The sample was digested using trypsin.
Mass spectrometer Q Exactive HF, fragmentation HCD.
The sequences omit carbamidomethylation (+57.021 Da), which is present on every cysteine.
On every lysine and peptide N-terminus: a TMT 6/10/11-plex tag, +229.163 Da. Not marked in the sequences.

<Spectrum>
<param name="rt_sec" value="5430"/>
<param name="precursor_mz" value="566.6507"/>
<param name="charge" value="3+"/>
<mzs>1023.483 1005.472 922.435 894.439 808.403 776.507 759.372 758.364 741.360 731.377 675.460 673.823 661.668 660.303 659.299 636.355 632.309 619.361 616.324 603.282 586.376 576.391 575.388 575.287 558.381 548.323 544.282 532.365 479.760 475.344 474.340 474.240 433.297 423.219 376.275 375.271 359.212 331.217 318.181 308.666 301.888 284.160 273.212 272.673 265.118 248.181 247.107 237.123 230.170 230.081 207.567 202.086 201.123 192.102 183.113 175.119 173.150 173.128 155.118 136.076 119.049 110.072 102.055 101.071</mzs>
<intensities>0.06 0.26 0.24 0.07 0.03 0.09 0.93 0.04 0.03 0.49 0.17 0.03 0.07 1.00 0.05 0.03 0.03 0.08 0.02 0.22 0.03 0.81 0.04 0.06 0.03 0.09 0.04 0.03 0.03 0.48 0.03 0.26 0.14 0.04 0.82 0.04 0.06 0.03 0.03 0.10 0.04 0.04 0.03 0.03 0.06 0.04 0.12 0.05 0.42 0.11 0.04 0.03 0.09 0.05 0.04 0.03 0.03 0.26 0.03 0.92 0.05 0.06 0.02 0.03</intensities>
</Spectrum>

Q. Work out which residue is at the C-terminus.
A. Lysine [K].

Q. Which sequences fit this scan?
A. EDEGVYTVTVK [confident, 99%]

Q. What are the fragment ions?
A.
  102.055 imm. E
  136.076 imm. Y
  173.128 int(TV-CO)
  183.113 int(TV-H2O)
  201.123 int(TV)
  230.170 cleaved tag
  237.123 int(YT-CO)
  247.107 int(YT-H2O)
  265.118 int(YT)
  331.217 a1
  359.212 b1
  376.275 y1
  474.240 b2
  475.344 y2
  558.381 y3-H2O
  575.287 a3
  576.391 y3
  603.282 b3
  632.309 a4
  660.303 b4
  675.460 y4
  731.377 a5
  741.360 b5-H2O
  759.372 b5
  776.507 y5
  894.439 a6
  922.435 b6
  1005.472 b7-H2O
  1023.483 b7

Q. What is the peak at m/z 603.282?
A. For m/z 603.282, the assignment is b3: the first 3 residues (EDE), charge 1+.